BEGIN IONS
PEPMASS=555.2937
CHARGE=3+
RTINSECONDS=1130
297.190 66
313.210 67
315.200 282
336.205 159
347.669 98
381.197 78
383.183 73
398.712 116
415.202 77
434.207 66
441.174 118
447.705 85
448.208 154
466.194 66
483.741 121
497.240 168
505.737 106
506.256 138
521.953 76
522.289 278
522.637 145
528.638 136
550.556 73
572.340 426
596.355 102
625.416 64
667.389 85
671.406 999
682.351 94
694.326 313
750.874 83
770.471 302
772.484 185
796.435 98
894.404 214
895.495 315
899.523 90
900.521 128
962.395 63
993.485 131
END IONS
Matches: {"RKT[+79.9663]LDAEVVEKPAK": "fairly confident"}
Theoretical neutral mass: 1662.8706 Da | Precursor error: -6.8 ppm | Explained intensity: 70% | Backbone bonds with an ion: 6 of 13 | Species: Homo sapiens | Observed mass: 1662.859 Da
Explained peaks: y3 +PAK 315.200, y5 +EK 572.340, y6 +V 671.406, y6²⁺ 336.205, y7 +V 770.471, y8 +E 899.523, b5 694.326, b5²⁺ 347.669, b6²⁺ +A 383.183, b7 +E 894.404, b7²⁺ 447.705, b8 +V 993.485, b8²⁺ 497.240, y3-H2O 297.190, b3-H2O 448.208, b5-H3PO4 596.355, b6-H3PO4 667.389, b7-H3PO4 796.435, b7-H3PO4²⁺ 398.712, b8-H3PO4 895.495, b13-NH3²⁺ 750.874, precursor-H3PO4³⁺ 522.637

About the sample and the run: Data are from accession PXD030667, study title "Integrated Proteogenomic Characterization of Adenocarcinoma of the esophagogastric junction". Organism of origin: Homo sapiens. Proteolysis was carried out with trypsin. The spectra were recorded on autoflex.